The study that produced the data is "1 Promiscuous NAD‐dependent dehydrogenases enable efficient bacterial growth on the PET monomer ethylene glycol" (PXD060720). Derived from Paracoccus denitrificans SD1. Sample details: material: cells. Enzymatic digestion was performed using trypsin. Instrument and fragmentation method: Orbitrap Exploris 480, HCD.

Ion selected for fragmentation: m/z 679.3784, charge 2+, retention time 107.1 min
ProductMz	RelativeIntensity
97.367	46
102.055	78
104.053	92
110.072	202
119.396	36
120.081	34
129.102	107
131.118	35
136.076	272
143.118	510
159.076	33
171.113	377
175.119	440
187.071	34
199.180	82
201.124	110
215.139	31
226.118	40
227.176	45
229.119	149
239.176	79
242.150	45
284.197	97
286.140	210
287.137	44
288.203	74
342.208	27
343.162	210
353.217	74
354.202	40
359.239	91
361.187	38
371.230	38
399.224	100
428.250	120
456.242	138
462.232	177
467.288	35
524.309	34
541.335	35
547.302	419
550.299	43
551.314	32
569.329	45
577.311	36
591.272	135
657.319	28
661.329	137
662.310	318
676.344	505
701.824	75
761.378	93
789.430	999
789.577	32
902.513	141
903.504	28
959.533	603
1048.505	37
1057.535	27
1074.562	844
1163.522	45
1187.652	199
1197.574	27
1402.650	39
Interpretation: GLIDGILEGMALR
Probability: 0.99
Chemical formula: C59H104N16O18S | Calculated monoisotopic mass: 1356.7435 Da | Bond coverage: 10 of 12 | Source protein: Transcriptional regulator, ArsR family (Pden_4812, A1BBH9) | Location: 10-22 | Species: Paracoccus denitrificans | Precursor neutral mass: 1356.742 Da | Order not fixed by the main ion series: G1-L2, G9-M10
Peak assignments:
102.055,E immonium
104.053,M immonium
143.118,a2
159.076,int. EG-CO
171.113,b2
175.119,y1
187.071,int. EG
199.180,int. LI-CO
201.124,int. ID-CO
227.176,int. LI
229.119,int. ID
284.197,b3
286.140,int. IDG
288.203,y2
359.239,y3
371.230,a4
399.224,b4
428.250,a5
456.242,b5
541.335,a6
547.302,y5
551.314,b6-H2O
569.329,b6
676.344,y6
789.430,y7
902.513,y8
959.533,y9
1057.535,y10-NH3
1074.562,y10
1187.652,y11